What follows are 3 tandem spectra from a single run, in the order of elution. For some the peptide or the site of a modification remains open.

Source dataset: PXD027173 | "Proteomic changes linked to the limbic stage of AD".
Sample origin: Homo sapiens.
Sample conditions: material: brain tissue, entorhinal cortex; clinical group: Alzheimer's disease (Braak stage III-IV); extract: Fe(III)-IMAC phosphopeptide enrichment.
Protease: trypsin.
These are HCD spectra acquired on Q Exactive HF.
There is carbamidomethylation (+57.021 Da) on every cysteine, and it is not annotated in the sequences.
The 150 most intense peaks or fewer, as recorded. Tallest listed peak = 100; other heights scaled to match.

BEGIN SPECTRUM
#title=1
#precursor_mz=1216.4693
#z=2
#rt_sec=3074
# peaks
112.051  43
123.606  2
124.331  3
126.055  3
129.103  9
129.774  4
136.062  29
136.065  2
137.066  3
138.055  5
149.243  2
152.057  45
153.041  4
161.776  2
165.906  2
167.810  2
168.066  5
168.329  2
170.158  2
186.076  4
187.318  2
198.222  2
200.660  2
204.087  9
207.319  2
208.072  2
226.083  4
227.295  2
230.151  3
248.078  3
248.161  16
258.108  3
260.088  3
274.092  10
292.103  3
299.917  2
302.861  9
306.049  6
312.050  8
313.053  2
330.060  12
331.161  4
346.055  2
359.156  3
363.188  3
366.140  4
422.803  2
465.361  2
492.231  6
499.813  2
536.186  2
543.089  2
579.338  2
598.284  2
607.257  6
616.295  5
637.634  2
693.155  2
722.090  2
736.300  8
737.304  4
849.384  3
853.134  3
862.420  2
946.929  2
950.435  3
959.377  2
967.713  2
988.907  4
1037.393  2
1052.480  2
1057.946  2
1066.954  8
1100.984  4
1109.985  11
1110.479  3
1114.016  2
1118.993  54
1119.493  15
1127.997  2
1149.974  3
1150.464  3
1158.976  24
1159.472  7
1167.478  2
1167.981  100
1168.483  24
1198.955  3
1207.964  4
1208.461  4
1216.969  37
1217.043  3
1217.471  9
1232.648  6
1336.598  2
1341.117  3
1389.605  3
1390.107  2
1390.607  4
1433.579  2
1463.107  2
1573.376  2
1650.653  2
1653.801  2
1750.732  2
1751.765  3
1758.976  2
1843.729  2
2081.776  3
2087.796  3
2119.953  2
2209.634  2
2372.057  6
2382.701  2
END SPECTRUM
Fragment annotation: 248.161 y2 | 363.188 y3 | 492.231 y4 | 607.257 y5 | 736.300 y6 | 849.384 y7 | 950.435 y8 | 1433.579 y12 | 1037.393 y17(2+) | 260.088 b3 | 359.156 b4 | 616.295 b6 | 129.103 y1-H2O | 230.151 y2-H2O | 598.284 b6-H2O | 331.161 a4 | 1167.478 parent-H3PO4(2+) | 1207.964 parent-NH3(2+) | 737.304 y6 isotope | 1208.461 parent-NH3(2+) isotope
Call: SDGVKES(ph)SESTNT(ph)TIEDEDTK - 0.20; SDGVKES(ph)SES(ph)TNTTIEDEDTK - 0.20; SDGVKESS(ph)ES(ph)TNTTIEDEDTK - 0.10; SDGVKESS(ph)ESTNT(ph)TIEDEDTK - 0.10
The peaks do not settle the modification site.

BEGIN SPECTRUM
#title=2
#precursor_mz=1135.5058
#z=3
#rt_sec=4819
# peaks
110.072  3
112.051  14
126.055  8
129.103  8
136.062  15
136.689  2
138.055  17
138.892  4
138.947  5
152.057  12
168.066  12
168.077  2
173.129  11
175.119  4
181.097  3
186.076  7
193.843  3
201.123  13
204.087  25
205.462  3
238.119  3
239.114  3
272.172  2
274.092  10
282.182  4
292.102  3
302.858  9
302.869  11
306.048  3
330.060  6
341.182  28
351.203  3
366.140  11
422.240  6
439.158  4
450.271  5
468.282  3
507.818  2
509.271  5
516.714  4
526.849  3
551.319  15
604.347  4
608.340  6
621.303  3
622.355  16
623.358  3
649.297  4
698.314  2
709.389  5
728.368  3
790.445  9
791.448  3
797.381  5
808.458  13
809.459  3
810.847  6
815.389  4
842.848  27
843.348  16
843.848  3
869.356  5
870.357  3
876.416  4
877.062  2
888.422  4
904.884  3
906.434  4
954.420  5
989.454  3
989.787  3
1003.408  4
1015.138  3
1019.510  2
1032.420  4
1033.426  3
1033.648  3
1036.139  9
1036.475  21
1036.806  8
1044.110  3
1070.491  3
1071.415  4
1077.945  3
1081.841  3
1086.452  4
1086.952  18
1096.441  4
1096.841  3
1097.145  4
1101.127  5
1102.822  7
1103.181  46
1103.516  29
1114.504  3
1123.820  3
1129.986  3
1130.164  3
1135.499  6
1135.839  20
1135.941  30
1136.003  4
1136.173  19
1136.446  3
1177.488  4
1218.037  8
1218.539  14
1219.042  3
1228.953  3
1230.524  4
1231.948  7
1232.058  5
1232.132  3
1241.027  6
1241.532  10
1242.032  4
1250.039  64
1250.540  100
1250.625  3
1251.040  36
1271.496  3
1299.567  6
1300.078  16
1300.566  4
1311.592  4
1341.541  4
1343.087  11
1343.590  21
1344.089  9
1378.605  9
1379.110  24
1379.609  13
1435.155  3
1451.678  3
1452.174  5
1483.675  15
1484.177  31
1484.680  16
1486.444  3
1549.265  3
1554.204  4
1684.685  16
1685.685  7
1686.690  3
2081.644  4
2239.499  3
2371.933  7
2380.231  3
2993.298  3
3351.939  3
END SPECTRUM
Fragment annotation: 869.356 y7 | 1071.415 y9 | 1684.685 y15 | 842.848 y15(2+) | 1250.039 y24(2+) | 1299.567 y25(2+) | 1343.087 y26(2+) | 1378.605 y27(2+) | 1435.155 y28(2+) | 1483.675 y29(2+) | 201.123 b2 | 439.158 b4 | 649.297 b6 | 906.434 b9 | 129.103 y1-H2O | 1250.540 y11-CH4SO | 810.847 y15-CH4SO(2+) | 1218.037 y24-CH4SO(2+) | 1241.027 y24-H2O(2+) | 1241.532 y24-NH3(2+) | 341.182 b4-H3PO4 | 551.319 b6-H3PO4 | 622.355 b7-H3PO4 | 709.389 b8-H3PO4 | 808.458 b9-H3PO4 | 888.422 b9-H2O | 1451.678 b30-H3PO4(2+) | 173.129 a2 | 621.303 a6 | 1135.499 parent(3+) | 282.182 internal PIA | 468.282 internal PIASV | 623.358 b7-H3PO4 isotope | 809.459 b9-H3PO4 isotope | 843.348 y15(2+) isotope | 843.848 y15(2+) 2nd isotope | 870.357 y7 isotope | 1135.839 parent(3+) isotope | 1136.173 parent(3+) 2nd isotope | 1218.539 y24-CH4SO(2+) isotope | 1219.042 y24-CH4SO(2+) 2nd isotope | 1242.032 y24-NH3(2+) isotope | 1300.078 y25(2+) isotope | 1343.590 y26(2+) isotope | 1344.089 y26(2+) 2nd isotope | 1379.110 y27(2+) isotope | 1379.609 y27(2+) 2nd isotope | 1452.174 b30-H3PO4(2+) isotope | 1484.177 y29(2+) isotope | 1484.680 y29(2+) 2nd isotope | 1685.685 y15 isotope | 1686.690 y15 2nd isotope
Call: TVGT(ph)PIASVPGSTNTGTVPGSEKDSDSM(ox)ETEEK - 0.85; T(ph)VGTPIASVPGSTNTGTVPGSEKDSDSM(ox)ETEEK - 0.05
The peaks do not settle the modification site.
Matched intensity: 51%
Protein: 26S proteasome non-ATPase regulatory subunit 1 (PSMD1, Q99460)
Order not fixed by the main ion series: T1-V2, G3-T4, P10-V18, P19-D24, S25-D26, S27-K33

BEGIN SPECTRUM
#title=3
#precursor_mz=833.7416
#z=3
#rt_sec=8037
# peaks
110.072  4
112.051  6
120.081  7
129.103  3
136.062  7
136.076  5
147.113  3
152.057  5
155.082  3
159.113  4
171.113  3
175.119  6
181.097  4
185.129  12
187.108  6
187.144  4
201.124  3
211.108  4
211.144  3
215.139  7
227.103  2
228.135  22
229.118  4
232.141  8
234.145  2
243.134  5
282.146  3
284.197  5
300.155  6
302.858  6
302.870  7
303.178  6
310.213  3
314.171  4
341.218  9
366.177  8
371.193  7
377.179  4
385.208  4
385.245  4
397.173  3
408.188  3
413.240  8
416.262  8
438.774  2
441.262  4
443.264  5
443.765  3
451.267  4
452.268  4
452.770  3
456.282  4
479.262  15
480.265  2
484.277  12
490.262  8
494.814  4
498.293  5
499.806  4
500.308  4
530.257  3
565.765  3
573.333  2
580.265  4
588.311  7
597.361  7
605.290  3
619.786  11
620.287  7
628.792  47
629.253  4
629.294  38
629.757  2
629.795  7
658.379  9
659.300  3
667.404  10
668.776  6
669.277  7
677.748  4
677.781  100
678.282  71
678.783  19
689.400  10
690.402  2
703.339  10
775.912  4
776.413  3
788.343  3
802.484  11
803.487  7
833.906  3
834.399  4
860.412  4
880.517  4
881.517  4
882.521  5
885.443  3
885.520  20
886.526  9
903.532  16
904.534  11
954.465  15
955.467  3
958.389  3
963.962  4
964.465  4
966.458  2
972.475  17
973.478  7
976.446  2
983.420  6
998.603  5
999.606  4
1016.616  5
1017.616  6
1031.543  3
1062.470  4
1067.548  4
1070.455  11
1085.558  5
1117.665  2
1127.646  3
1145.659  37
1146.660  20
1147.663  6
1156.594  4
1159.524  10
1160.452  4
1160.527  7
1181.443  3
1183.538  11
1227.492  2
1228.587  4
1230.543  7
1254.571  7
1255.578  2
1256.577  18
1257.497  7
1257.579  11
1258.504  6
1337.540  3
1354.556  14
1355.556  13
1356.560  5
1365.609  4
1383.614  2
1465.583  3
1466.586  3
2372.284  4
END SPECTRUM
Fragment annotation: 175.119 y1 | 377.179 y3 | 490.262 y4 | 605.290 y5 | 958.389 y8 | 1160.452 y10 | 1257.497 y11 | 629.253 y11(2+) | 1354.556 y12 | 677.781 y12(2+) | 229.118 b2 | 366.177 b3 | 479.262 b4 | 689.400 b6 | 802.484 b7 | 903.532 b8 | 1016.616 b9 | 1145.659 b10 | 573.333 b10(2+) | 860.412 y8-H3PO4 | 1062.470 y10-H3PO4 | 1159.524 y11-H3PO4 | 580.265 y11-H3PO4(2+) | 1256.577 y12-H3PO4 | 1337.540 y12-NH3 | 628.792 y12-H3PO4(2+) | 668.776 y12-H2O(2+) | 1465.583 y13-H2O | 211.108 b2-H2O | 885.520 b8-H2O | 443.264 b8-H2O(2+) | 998.603 b9-H2O | 499.806 b9-H2O(2+) | 1127.646 b10-H2O | 201.124 a2 | 451.267 a4 | 1117.665 a10 | 159.113 internal SV-CO | 187.108 internal SV | 187.144 internal LT-CO | 211.144 internal LP | 215.139 internal LT | 227.103 internal EP | 243.134 internal IE | 282.146 internal PPS | 397.173 internal PPSD | 667.404 internal PLLTIE | 110.072 Imm-H | 443.765 b8-H2O(2+) isotope | 480.265 b4 isotope | 500.308 b9-H2O(2+) isotope | 629.294 y12-H3PO4(2+) isotope | 629.757 y11(2+) isotope | 629.795 y12-H3PO4(2+) 2nd isotope | 669.277 y12-H2O(2+) isotope | 678.282 y12(2+) isotope | 678.783 y12(2+) 2nd isotope | 690.402 b6 isotope | 803.487 b7 isotope | 886.526 b8-H2O isotope | 904.534 b8 isotope | 999.606 b9-H2O isotope | 1017.616 b9 isotope | 1146.660 b10 isotope | 1147.663 b10 2nd isotope | 1160.527 y11-H3PO4 isotope | 1257.579 y12-H3PO4 isotope | 1258.504 y11 isotope | 1355.556 y12 isotope | 1356.560 y12 2nd isotope | 1466.586 y13-H2O isotope
Call: VEHLPLLTIEPPSDS(ph)SVDLSDR - 0.50; VEHLPLLTIEPPSDSS(ph)VDLSDR - 0.40; VEHLPLLTIEPPS(ph)DSSVDLSDR - 0.10
The peaks do not settle the modification site.
Protein: IQ motif and SEC7 domain-containing protein 1 (IQSEC1, Q6DN90)